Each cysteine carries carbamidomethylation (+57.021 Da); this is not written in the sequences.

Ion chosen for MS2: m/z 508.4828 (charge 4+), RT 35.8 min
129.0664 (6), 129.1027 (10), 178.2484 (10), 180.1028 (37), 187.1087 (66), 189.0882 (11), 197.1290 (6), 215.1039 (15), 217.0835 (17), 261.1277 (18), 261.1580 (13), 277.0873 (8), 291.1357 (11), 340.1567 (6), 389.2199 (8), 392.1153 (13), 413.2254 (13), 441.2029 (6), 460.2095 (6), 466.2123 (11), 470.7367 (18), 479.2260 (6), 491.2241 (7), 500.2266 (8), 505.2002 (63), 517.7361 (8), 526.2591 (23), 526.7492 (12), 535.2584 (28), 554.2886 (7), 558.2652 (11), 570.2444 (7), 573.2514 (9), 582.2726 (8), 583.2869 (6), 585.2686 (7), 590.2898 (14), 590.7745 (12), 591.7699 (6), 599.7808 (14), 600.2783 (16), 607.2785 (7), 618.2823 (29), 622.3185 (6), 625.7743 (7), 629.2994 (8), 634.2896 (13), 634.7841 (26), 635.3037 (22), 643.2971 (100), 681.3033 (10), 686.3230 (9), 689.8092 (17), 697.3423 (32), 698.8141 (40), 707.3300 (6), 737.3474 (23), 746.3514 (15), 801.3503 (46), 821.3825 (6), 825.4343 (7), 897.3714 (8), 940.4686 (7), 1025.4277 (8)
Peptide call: LM[Oxidation]EDLQSEEDKGNHQNK 99%
Elemental formula: C81H131N25O34S | Explained intensity: 59% | Backbone bonds with an ion: 12 of 16 | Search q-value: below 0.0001 | Protein: Myosin-4 (unc-54, P02566) | Protein positions: 1015-1031 | Measured neutral mass: 2029.902 Da
Peak labels:
y11++: 643.2971
b4+: 505.2002
y12-NH3++: 698.8141
y6+: 697.3423
b5+: 618.2823
y9++: 535.2584
y11-NH3++: 634.7841
y9-H2O++: 526.2591
b2+: 261.1277
y8++: 470.7367
internal SE: 217.0835
b5-H2O+: 600.2783
b6+: 746.3514
a5+: 590.2898
y10++: 599.7808
y7++: 413.2254
y2+: 261.1580
y11-H2O++: 634.2896
internal M[Oxidation]ED: 392.1153
y10-H2O++: 590.7745
y9-NH3++: 526.7492
internal SE-CO: 189.0882
y1-H2O+: 129.1027
internal M[Oxidation]E: 277.0873
y3+: 389.2199
y8+: 940.4686
y7+: 825.4343
b5-CH4SO+: 554.2886
y14++: 821.3825
b2-CH4SO+: 197.1290
y12++: 707.3300
b4-CH4SO+: 441.2029

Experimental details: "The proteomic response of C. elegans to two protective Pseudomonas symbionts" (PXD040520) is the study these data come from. The sample comes from Caenorhabditis elegans. Sample conditions: material: whole body; genotype: wild type; treatment: Pseudomonas lurida MYb11; time: 12 h post L4 (young adult); medium: peptone-free medium plates. The enzyme used for digestion was trypsin. The peptide ions were fragmented by HCD; the mass spectrometer was Orbitrap Fusion Lumos.